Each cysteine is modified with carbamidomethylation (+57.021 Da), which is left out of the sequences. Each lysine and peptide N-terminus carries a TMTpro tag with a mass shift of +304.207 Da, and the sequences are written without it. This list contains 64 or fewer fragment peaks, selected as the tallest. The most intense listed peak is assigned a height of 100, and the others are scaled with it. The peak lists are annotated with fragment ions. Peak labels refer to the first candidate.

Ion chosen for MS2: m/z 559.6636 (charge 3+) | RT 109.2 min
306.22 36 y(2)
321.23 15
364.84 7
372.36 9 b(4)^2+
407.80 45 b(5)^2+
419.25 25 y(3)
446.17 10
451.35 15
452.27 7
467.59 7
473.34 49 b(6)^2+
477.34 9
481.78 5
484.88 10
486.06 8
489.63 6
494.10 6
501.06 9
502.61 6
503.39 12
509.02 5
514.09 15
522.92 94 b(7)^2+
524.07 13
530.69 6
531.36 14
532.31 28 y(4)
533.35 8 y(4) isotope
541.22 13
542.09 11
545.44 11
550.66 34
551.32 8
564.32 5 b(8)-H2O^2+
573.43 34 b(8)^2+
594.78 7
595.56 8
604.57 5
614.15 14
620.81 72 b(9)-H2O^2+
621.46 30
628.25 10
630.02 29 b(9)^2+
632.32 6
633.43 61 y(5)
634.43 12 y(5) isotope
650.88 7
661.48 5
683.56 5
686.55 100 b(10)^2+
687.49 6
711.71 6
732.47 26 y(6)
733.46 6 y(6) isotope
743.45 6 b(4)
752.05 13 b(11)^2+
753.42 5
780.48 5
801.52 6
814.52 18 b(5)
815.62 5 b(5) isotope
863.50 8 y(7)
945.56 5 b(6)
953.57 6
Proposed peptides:
  LPVEAMVTILMR | 99%
Formula: C69[13C]7H134N16[15N]2O19S2
Bonds covered: 8 of 11
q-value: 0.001
Protein's organism: Homo sapiens
Measured neutral mass: 1675.969 Da

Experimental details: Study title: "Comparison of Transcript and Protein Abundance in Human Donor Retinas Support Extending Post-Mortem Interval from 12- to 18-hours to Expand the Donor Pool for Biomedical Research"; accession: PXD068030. Derived from Homo sapiens. Sample conditions: material: retina (macular punch inferior to fovea); mixed in multiplex: post-mortem interval 12 h and 18 h, 7 donors; fraction: high pH fraction 40% acetonitrile. Digestion was done with trypsin. Note that the data were acquired on Orbitrap Eclipse with CID fragmentation. MS2 resolution: low (0.5 m/z tolerance).